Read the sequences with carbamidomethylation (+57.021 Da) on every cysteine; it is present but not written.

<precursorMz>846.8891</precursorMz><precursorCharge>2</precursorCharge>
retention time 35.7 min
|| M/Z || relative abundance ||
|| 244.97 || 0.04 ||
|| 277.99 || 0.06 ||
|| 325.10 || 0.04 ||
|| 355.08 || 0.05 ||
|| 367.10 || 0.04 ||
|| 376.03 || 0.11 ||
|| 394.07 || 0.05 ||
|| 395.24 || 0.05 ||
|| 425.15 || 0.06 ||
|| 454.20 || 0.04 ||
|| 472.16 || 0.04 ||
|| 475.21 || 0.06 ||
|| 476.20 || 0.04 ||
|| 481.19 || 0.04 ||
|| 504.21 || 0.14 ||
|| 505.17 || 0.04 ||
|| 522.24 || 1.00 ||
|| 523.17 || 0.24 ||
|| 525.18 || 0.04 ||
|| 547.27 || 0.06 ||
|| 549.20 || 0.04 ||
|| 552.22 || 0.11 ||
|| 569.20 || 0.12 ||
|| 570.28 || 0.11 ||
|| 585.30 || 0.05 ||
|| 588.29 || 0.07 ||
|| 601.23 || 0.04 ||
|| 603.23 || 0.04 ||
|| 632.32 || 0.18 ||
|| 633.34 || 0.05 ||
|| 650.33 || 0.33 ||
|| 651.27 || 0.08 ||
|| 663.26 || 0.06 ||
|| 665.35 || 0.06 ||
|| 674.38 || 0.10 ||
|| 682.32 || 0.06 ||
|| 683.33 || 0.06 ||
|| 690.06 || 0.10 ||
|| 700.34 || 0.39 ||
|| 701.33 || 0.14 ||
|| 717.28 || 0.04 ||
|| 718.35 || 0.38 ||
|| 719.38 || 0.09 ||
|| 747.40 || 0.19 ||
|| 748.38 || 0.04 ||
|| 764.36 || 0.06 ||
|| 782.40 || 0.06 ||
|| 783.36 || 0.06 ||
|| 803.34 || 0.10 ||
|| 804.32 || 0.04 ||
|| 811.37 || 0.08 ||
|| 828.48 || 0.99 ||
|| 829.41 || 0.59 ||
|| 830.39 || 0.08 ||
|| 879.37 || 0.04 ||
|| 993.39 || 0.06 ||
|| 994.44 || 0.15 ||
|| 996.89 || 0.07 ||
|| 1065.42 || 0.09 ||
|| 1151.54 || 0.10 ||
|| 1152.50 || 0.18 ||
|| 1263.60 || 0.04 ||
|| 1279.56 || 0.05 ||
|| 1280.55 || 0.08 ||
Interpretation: ELAVQSAN[Deamidated]DTNTSADR
Probability: 0.98
Monoisotopic mass: 1691.7598 Da | Error: +2.2 ppm | Cleavages seen: 9 of 15 | Source protein: Flagellin (HNR31_001396, A0A7W0BXJ9) | Position in protein: 92-107 | Observed mass: 1691.764 Da | Residues the ladder does not order: L2-V4, T12-R16
Peak assignments: 549.20 is y5 | 663.26 is y6 | 764.36 is y7 | 879.37 is y8 | 994.44 is y9 | 1065.42 is y10 | 1152.50 is y11 | 1280.55 is y12 | 782.40 is y15++ | 747.40 is y7-NH3 | 1263.60 is y12-NH3 | 682.32 is b7-NH3 | 748.38 is y7-NH3 iso1

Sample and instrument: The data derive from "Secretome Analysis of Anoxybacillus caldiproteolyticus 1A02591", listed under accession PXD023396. Sample organism: Thermaerobacillus caldiproteolyticus. Secreted proteases of a thermophilic deep-sea hydrothermal vent bacterium were surveyed to understand its role in organic nitrogen degradation. The strain was grown in casein medium and the culture supernatant proteome was analysed in a single run. Sample conditions: strain: 1A02591; material: culture supernatant (secretome); medium: casein medium (0.3% casein, 0.2% yeast extract, artificial seawater, pH 7.5); time: 12 h growth at 55°C; extract: TCA/acetone precipitated proteins, trypsin digest; genome: JAEILW000000000. For digestion, trypsin was used. The instrument in this experiment was LTQ Orbitrap Elite; ions were fragmented by CID. Fragment m/z values are accurate only to about 0.5.